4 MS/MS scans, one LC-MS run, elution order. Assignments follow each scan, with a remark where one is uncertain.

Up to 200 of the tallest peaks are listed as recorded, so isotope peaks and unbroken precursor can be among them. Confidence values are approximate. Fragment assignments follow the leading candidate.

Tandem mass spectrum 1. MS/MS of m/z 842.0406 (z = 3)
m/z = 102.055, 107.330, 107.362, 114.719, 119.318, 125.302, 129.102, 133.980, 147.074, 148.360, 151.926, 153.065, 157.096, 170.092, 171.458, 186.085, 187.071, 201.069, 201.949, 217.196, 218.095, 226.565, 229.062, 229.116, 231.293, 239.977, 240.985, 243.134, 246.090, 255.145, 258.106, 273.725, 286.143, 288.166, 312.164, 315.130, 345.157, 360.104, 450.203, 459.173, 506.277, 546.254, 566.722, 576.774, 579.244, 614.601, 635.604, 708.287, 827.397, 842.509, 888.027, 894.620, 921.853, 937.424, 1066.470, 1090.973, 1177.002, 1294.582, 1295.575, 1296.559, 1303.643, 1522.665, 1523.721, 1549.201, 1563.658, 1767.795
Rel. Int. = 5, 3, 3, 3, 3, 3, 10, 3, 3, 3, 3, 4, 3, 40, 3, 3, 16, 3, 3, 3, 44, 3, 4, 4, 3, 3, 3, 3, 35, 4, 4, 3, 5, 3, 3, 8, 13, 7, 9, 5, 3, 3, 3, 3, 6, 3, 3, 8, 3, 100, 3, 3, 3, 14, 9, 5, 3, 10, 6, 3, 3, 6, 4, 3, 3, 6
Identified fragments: {"450.203": "y3", "579.244": "y4", "708.287": "y5", "937.424": "y7", "1066.470": "y8", "1294.582": "y10", "246.090": "b2", "345.157": "b3", "129.102": "y1-H2O", "229.062": "b2-NH3", "218.095": "a2", "186.085": "internal GAG", "258.106": "internal AGE", "315.130": "internal GAGE", "360.104": "internal DED", "459.173": "internal VDED", "102.055": "Imm-E", "1295.575": "y10 isotope"}
First choice: NMVGAGEVDEDLEVETKEEC[Carbamidomethyl]E[Methyl]K
Probability: 40%

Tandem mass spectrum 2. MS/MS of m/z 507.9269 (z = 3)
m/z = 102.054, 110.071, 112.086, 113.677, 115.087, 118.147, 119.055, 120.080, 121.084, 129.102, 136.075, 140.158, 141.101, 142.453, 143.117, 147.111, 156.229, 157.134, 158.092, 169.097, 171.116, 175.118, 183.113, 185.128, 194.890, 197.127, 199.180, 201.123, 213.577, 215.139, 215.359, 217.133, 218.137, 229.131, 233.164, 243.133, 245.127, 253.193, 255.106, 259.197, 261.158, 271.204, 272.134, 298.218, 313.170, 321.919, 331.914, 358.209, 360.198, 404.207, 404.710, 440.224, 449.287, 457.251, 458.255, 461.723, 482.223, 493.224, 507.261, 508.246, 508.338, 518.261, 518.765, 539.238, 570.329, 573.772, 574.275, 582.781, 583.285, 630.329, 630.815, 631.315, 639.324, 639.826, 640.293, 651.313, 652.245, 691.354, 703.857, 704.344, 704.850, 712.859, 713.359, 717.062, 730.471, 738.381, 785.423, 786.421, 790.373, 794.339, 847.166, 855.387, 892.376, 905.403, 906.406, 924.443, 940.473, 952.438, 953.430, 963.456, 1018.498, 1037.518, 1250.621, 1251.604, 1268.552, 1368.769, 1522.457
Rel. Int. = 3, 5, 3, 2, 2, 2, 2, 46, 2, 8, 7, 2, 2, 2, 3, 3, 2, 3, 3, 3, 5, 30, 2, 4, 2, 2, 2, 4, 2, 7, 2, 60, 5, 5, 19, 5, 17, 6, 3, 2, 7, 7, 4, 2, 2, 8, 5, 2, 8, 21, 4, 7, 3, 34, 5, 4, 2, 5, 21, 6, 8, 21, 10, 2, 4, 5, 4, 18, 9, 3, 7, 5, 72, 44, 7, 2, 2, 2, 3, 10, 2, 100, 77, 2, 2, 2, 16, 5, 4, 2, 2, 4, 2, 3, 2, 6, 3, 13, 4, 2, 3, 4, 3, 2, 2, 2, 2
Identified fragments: {"175.118": "y1", "360.198": "y3", "457.251": "y4", "229.131": "y4^2", "570.329": "y5", "785.423": "y7", "461.723": "y8^2", "518.261": "y9^2", "582.781": "y10^2", "639.324": "y11^2", "712.859": "y12^2", "245.127": "b2", "358.209": "b3", "952.438": "b8", "158.092": "y1-NH3", "272.134": "y2-NH3", "440.224": "y4-NH3", "905.403": "y8-NH3", "1018.498": "y9-NH3", "573.772": "y10-H2O^2", "630.815": "y11-NH3^2", "703.857": "y12-H2O^2", "704.344": "y12-NH3^2", "217.133": "a2", "924.443": "a8", "141.101": "internal PA-CO", "169.097": "internal PA", "215.139": "internal LE-CO", "233.164": "internal FL-CO", "243.133": "internal LE", "261.158": "internal FL", "493.224": "internal LELD[Cation:Na]", "102.054": "Imm-E", "112.086": "Imm-R-NH3", "120.080": "Imm-F", "121.084": "Imm-F isotope", "218.137": "a2 isotope", "458.255": "y4 isotope", "518.765": "y9^2 isotope", "574.275": "y10-H2O^2 isotope", "583.285": "y10^2 isotope", "631.315": "y11-NH3^2 isotope", "639.826": "y11^2 isotope", "704.850": "y12-NH3^2 isotope", "713.359": "y12^2 isotope", "786.421": "y7 isotope", "906.406": "y8-NH3 isotope"}
First choice: PFLELDTNLPANR with a sodium ion in place of a proton (+21.982 Da) (unlocalised)
Probability: 90%

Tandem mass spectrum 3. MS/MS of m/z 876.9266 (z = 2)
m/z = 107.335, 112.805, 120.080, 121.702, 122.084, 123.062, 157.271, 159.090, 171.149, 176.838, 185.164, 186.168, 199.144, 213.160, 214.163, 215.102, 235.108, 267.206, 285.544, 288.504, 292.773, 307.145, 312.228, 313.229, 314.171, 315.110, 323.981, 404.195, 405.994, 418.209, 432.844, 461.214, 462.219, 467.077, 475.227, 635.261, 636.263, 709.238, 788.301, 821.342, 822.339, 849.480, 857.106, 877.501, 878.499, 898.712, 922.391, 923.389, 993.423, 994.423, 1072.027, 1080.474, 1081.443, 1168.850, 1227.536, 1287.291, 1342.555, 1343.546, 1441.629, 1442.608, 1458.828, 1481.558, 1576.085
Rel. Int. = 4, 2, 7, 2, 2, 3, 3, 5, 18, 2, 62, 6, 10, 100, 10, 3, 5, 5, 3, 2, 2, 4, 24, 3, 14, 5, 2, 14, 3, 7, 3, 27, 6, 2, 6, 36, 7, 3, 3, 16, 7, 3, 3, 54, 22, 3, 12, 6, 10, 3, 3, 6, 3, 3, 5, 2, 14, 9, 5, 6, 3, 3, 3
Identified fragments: {"307.145": "y2", "404.195": "y3", "461.214": "y4", "635.261": "y5", "821.342": "y6", "922.391": "y7", "993.423": "y8", "1080.474": "y9", "1227.536": "y10", "1342.555": "y11", "1441.629": "y12", "213.160": "b2", "312.228": "b3", "185.164": "a2", "171.149": "internal VV-CO", "199.144": "internal VV", "215.102": "internal VD", "235.108": "internal FS", "314.171": "internal VVD", "315.110": "internal GPC[Carbamidomethyl]", "120.080": "Imm-F", "159.090": "Imm-W", "186.168": "a2 isotope", "214.163": "b2 isotope", "313.229": "b3 isotope", "462.219": "y4 isotope", "636.263": "y5 isotope", "822.339": "y6 isotope", "923.389": "y7 isotope", "994.423": "y8 isotope"}
First choice: LVVVDFSATWC[Propionamide]GPC[Carbamidomethyl]K
Probability: 90%
Share of listed intensity explained: 72%
Protein's organism: Homo sapiens

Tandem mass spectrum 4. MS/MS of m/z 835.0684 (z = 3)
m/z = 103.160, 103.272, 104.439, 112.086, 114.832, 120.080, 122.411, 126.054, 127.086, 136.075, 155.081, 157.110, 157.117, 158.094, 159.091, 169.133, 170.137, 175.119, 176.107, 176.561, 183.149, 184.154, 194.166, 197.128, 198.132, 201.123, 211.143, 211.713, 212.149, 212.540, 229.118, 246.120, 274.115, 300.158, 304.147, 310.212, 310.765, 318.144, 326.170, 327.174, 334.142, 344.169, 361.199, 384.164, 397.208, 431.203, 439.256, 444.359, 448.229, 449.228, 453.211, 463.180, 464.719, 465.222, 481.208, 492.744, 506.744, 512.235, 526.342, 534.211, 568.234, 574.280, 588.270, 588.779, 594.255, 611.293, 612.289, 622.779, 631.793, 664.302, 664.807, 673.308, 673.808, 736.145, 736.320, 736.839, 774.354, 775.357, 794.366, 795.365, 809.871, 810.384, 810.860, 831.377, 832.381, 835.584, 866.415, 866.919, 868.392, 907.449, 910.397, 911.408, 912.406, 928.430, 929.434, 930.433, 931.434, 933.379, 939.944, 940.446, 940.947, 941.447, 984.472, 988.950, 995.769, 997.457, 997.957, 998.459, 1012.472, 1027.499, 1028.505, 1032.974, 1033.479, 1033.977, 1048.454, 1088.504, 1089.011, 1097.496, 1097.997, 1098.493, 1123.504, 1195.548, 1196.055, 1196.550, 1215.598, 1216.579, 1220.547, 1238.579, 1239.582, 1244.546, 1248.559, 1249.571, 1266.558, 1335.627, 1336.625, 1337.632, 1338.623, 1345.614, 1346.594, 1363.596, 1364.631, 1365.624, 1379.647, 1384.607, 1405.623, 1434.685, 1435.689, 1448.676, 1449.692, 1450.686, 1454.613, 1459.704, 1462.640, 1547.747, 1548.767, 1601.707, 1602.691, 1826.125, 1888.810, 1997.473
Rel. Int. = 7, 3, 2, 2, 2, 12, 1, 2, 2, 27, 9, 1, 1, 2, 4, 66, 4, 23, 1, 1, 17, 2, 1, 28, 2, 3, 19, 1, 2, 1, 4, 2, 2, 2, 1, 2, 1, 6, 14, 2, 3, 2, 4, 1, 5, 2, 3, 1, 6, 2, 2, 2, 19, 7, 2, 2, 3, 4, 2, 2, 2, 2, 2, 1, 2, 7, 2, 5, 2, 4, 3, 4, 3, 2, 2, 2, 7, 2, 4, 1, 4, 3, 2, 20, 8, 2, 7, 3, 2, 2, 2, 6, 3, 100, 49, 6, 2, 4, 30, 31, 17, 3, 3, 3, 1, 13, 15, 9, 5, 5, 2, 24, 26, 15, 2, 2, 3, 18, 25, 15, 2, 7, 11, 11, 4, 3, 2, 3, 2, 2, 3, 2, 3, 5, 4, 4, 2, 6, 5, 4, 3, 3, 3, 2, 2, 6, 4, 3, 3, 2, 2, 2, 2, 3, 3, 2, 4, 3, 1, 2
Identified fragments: no ion series assigned
First choice: no peptide assigned

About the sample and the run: Taxon: Homo sapiens. Digestion was done with trypsin. Setup: LTQ Orbitrap Velos, HCD.